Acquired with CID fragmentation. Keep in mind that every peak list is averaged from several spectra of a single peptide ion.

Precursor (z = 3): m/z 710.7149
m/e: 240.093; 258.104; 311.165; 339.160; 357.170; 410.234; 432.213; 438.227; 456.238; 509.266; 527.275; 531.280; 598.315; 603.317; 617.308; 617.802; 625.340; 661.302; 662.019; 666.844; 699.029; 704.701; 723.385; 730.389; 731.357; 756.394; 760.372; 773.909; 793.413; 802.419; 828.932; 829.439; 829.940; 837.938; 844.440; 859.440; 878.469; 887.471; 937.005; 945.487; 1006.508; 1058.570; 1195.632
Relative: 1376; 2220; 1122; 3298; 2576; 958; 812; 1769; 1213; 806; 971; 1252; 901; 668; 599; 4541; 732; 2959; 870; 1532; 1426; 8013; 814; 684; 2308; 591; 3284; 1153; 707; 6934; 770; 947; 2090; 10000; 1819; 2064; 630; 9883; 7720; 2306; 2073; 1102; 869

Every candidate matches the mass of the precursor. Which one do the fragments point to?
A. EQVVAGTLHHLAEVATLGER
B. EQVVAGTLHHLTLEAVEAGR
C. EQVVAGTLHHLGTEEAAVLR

B
Matches (b and y ions) = 16 for A, 19 for B and 15 for C.

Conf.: very strong
Ion assignments: y4 = 432.21; y5 = 531.28; y7 = 731.36; y8 = 844.44; y9 = 945.49; y10 = 1058.57; y11 = 1195.63; y11(2+) = 598.32; y12(2+) = 666.84; y13(2+) = 723.39; y14(2+) = 773.91; y15(2+) = 802.42; y16(2+) = 837.94; y17(2+) = 887.47; y18(2+) = 937.01; b2 = 258.10; b3 = 357.17; b4 = 456.24; b5 = 527.28; y15-18(2+) = 793.41; y16-18(2+) = 828.93; y17-18(2+) = 878.47; b2-18 = 240.09; b3-18 = 339.16; b4-18 = 438.23; b5-18 = 509.27; prec-18(3+) = 704.70; y16-18(2+) M+1 = 829.44